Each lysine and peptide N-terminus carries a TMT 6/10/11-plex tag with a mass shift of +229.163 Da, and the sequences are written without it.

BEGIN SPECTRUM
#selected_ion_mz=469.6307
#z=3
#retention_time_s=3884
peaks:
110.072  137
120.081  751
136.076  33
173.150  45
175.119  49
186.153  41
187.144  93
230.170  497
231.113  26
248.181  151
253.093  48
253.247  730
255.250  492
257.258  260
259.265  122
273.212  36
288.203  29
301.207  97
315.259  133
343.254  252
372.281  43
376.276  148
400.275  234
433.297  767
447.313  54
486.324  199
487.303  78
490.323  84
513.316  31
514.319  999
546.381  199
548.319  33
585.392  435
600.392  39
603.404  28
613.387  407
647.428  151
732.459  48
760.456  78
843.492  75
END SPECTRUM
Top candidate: LGNVFTIGK - confident
Mass error: +0.3 ppm
Intensity explained: 66%
Cleavages seen: 8 of 8
Measured neutral mass: 1405.870 Da
Residues the ladder does not order: none
What each peak is: {"376.276": "y1", "433.297": "y2", "546.381": "y3", "647.428": "y4", "343.254": "b1", "400.275": "b2", "514.319": "b3", "613.387": "b4", "760.456": "b5", "843.492": "b6-H2O", "315.259": "a1", "372.281": "a2", "486.324": "a3", "585.392": "a4", "732.459": "a5", "120.081": "imm. F", "230.170": "cleaved tag"}

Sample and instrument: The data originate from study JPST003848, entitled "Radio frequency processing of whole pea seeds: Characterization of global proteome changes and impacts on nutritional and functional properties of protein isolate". The sample comes from Lathyrus oleraceus subsp. oleraceus. Recorded for this sample: material: seed protein isolate. The sample was digested using trypsin. MS instrument: Q Exactive.